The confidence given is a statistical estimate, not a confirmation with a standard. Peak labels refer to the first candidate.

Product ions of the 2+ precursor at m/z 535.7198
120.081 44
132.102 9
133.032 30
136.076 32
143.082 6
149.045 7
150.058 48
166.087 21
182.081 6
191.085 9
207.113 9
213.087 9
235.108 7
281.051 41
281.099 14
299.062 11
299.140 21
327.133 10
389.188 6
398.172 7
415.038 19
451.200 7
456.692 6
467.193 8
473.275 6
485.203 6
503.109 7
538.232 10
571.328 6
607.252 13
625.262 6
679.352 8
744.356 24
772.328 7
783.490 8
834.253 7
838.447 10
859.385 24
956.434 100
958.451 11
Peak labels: [(150.058, "y1 +M"), (281.099, "y2 +M"), (327.133, "b2 +YY"), (398.172, "b3 +A"), (485.203, "b4 +S"), (467.193, "b4-18"), (538.232, "b5-18"), (772.328, "b7-18"), (299.140, "a2"), (120.081, "immonium F"), (136.076, "immonium Y")]
Best match: YYASAFSMM (very strong)
Mods: none
Formula: C49H67N9O14S2
Calculated monoisotopic mass: 1069.4249 Da
Error: +0.1 ppm
Explained intensity: 33%
Source protein: Dolichyl-diphosphooligosaccharide--protein glycosyltransferase 48 kDa subunit (DDOST, P39656)
Protein positions: 428-436
Protein's organism: Homo sapiens
Observed mass: 1069.425 Da
Residues whose order the peaks leave open: A5-S7

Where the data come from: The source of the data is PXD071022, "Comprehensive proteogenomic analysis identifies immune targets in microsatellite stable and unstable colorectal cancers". The sample was prepared from Homo sapiens. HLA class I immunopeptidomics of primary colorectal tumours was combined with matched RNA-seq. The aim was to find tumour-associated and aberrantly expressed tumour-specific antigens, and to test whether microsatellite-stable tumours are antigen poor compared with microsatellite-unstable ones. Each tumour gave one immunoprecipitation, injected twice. The sample: material: primary tumor tissue (large intestine); clinical group: colorectal adenocarcinoma; extract: HLA class I peptides (W6/32 immunoprecipitation). The samples were not digested with a protease. The experiment used Orbitrap Ascend as its mass spectrometer.